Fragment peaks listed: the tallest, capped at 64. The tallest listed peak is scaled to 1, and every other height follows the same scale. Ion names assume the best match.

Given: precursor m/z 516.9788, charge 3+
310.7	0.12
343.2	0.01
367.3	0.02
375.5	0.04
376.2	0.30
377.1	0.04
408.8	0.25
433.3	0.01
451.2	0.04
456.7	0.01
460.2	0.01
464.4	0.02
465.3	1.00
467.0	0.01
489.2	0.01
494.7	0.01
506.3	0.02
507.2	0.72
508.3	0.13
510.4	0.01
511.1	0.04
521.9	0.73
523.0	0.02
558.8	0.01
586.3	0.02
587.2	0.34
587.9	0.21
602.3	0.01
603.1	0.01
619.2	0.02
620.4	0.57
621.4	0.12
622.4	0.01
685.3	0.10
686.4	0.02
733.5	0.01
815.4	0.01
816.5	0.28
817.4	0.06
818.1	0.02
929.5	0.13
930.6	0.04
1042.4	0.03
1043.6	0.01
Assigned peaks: 310.7 = y3^2, 367.3 = y4^2, 376.2 = y1, 377.1 = y1 isotope, 408.8 = b5^2, 465.3 = b6^2, 507.2 = y2, 508.3 = y2 isotope, 511.1 = prec-18^3, 521.9 = b7^2, 587.2 = b8^2, 620.4 = y3, 621.4 = y3 isotope, 685.3 = b4, 686.4 = b4 isotope, 816.5 = b5, 817.4 = b5 isotope, 929.5 = b6, 930.6 = b6 isotope, 1042.4 = b7, 1043.6 = b7 isotope
Peptide matches:
1. [TMT6plex]-ELVNMILMK[TMT6plex] | 99%
Modifications: a TMT 6/10/11-plex tag on the N-terminus and a TMT 6/10/11-plex tag on K9; Mass error: -2.5 ppm; Matched intensity: 90%; Source protein: Actin-related protein 8 (ACTR8, Q9H981); Position in protein: 247-255; Organism: Homo sapiens

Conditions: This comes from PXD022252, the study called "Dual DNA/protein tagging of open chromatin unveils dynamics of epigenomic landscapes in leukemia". The sample originates from Homo sapiens. Sample details: material: nuclear lysate; extract: streptavidin enrichment of biotin-tagged chromatin proteins. The peptides come from proteins digested with trypsin. Spectra were acquired by CID fragmentation; the instrument was LTQ Orbitrap. Expect fragment mass errors of up to 0.5 m/z.